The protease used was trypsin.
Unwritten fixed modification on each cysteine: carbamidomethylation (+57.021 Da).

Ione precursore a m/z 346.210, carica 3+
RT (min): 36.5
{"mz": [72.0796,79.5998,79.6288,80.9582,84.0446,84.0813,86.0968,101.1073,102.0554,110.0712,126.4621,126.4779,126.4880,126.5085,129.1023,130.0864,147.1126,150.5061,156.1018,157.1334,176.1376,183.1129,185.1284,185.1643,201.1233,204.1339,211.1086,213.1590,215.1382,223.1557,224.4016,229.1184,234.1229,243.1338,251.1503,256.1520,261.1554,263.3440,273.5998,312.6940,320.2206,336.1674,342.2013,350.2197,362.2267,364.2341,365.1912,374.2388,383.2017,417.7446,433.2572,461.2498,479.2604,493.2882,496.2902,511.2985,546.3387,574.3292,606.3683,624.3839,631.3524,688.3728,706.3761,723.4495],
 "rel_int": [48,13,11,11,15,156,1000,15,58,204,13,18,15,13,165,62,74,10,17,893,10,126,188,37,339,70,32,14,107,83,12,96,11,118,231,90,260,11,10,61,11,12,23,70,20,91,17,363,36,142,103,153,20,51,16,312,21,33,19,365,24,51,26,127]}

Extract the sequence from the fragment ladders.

The 3+ precursor ion, m/z 346.210, has neutral mass 1035.608 Da.

Beginning at water plus a proton (19.018), read the y ions from the C-terminus:
y1 147.1126: +128.0948 = K
y2 204.1339: +57.0213 = G
y3 261.1554: +57.0215 = G
y4 374.2388: +113.0834 = L/I
y5 511.2985: +137.0597 = H
y6 624.3839: +113.0854 = L/I
y7 723.4495: +99.0656 = V
MH+ exceeds the last y ion by 313.17, corresponding to a gap of unknown composition

Combined: <gap 313.17>VLHLGGK. These steps give only the mass of each gap. Any L could be I.

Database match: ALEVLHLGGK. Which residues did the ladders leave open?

313.17 Da is ALE, whose residues add up to 313.164.
Total: 1035.608 Da calculated, 1035.608 Da from the precursor.

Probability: 0.99
Assigned peaks: imm. V at 72.0796, imm. E-H2O at 84.0446, imm. K-NH3 at 84.0813, imm. L/I at 86.0968, imm. K at 101.1073, imm. E at 102.0554, imm. H at 110.0712, y1-H2O at 129.1023, y1-NH3 at 130.0864, y1 at 147.1126, a2 at 157.1334, b2 at 185.1284, int VL-CO at 185.1643, int EV-CO at 201.1233, y2 at 204.1339, int EV-H2O at 211.1086, int VL at 213.1590, int LE-CO at 215.1382, int LH-CO at 223.1557, int EV at 229.1184, int LE at 243.1338, int LH at 251.1503, y5++ at 256.1520, y3 at 261.1554, y6++ at 312.6940, int LEV at 342.2013, int VLH at 350.2197, y7++ at 362.2267, int LHL at 364.2341, int HLGG at 365.1912, y4 at 374.2388, y8-H2O++ at 417.7446, int EVLH at 479.2604, y5 at 511.2985, y6 at 624.3839, y7 at 723.4495